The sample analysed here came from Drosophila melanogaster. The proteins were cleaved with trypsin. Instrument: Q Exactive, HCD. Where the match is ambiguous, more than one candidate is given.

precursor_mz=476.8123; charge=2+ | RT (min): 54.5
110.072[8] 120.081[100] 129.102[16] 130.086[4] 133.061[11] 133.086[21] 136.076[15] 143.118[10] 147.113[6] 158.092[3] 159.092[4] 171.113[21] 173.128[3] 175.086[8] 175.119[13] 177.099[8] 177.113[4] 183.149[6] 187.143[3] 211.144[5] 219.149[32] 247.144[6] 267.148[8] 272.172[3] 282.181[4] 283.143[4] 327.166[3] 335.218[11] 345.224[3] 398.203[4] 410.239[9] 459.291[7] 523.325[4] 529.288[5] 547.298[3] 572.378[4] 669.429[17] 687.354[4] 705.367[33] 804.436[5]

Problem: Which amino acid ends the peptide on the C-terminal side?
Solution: Lysine, K.

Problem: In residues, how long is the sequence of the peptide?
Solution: 9 amino acid residues.

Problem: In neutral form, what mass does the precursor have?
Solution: 951.610 Da. Working: subtract the proton mass 1.00728 from the m/z, then multiply by 2.

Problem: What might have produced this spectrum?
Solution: VALPLAQIK
Confidence: 0.99

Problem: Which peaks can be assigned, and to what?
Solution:
mz,ion
129.102,y1-H2O
130.086,y1-NH3
143.118,a2
147.113,y1
171.113,b2
335.218,y6(2+)
459.291,y4
572.378,y5
669.429,y6

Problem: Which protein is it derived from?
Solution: Nucleosome-remodeling factor subunit NURF301 (E(bx), Q9W0T1), residues 1692 to 1700.

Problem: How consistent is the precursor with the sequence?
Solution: The computed m/z is 476.8131; the error is therefore -1.7 ppm.

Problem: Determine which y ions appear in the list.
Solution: y1, y4, y5 and y6.